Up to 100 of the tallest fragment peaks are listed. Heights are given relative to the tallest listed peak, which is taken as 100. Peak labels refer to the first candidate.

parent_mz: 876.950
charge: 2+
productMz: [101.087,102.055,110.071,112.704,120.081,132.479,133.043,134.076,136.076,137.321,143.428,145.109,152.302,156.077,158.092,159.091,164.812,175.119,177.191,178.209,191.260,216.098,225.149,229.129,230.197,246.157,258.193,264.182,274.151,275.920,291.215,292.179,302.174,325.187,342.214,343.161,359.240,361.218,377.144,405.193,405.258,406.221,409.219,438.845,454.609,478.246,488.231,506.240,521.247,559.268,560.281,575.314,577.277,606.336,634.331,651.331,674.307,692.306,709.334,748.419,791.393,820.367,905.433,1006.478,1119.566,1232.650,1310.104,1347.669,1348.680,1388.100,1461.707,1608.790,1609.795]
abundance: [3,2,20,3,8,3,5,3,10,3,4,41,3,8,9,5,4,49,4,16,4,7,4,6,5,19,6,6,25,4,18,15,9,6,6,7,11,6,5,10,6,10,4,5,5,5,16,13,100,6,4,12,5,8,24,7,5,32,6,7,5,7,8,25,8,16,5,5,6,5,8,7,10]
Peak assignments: y(1) = 175.119; y(2) = 246.157; y(3) = 359.240; y(5) = 575.314; y(7) = 791.393; y(8) = 905.433; y(9) = 1006.478; y(10) = 1119.566; y(10) 2+ = 560.281; y(11) = 1232.650; y(12) = 1347.669; y(13) = 1461.707; b(1) = 292.179; b(2) = 406.221; b(3) = 521.247; b(4) = 634.331; y(1)-NH3 = 158.092; y(2)-NH3 = 229.129; y(3)-NH3 = 342.214; a(1) = 264.182; a(4) = 606.336; int(TN) = 216.098; int(NDL) = 343.161; imm. E = 102.055; imm. F = 120.081; cleaved tag = 145.109; y(12) isotope = 1348.680
Best hit: [+144.1021]-FNDLITNSESEIAR
Conf.: very high, 99%
Intensity explained: 55%; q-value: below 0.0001; Organism: Mus musculus; Residues the ladder does not order: S8-E9, S10-E11

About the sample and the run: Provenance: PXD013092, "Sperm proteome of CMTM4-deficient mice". The sample under study is from Mus musculus. Peptides were produced with trypsin as the protease. MS instrument: Q Exactive.